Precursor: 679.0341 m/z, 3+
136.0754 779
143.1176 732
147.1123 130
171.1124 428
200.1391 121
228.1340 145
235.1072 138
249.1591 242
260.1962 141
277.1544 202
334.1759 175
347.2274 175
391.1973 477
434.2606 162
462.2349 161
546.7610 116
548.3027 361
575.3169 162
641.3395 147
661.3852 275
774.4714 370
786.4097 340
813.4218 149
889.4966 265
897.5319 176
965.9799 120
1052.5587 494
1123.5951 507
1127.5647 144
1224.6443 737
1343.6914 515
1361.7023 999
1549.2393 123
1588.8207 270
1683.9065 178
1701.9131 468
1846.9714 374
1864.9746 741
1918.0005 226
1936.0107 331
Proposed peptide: VAYLNIHTAYDLLNSSLK
Chance of being right: 99%
Other possibilities: nothing close
Monoisotopic mass: 2034.0786 Da
Precursor error: +0.9 ppm
Intensity explained: 91%
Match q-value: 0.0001
Protein: DNA polymerase III subunit alpha (dnaE, P63979)
Species: Staphylococcus aureus
Observed mass: 2034.080 Da
Residues whose order the peaks leave open: N5-I6
Peak assignments: Y immonium 136.0754 | a2 143.1176 | y1 147.1123 | b2 171.1124 | internal LN-CO 200.1391 | internal LN 228.1340 | internal AY 235.1072 | internal YL-CO 249.1591 | y2 260.1962 | internal YL 277.1544 | b3 334.1759 | y3 347.2274 | internal YLN 391.1973 | y4 434.2606 | internal AYLN 462.2349 | y5 548.3027 | y6 661.3852 | y7 774.4714 | y14-NH3^2 786.4097 | y8 889.4966 | y9 1052.5587 | y10 1123.5951 | y11 1224.6443 | y12-H2O 1343.6914 | y12 1361.7023 | y14 1588.8207 | y15-H2O 1683.9065 | y15 1701.9131 | y16-H2O 1846.9714 | y16 1864.9746 | y17-H2O 1918.0005 | y17 1936.0107

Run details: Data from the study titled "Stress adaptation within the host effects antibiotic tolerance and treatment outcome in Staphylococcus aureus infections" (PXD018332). Material from Staphylococcus aureus was analysed. The study asks how host-mediated stress (acidic pH, neutrophils, murine abscesses) and antibiotic treatment promote antibiotic-tolerant persisters in Staphylococcus aureus. Proteomics of insoluble protein fractions was used to link protein aggregation with dormancy and regrowth. Sample details: extract: insoluble protein fraction, trypsin digest. Digestion enzyme: trypsin. What were the spectra measured on? Q Exactive.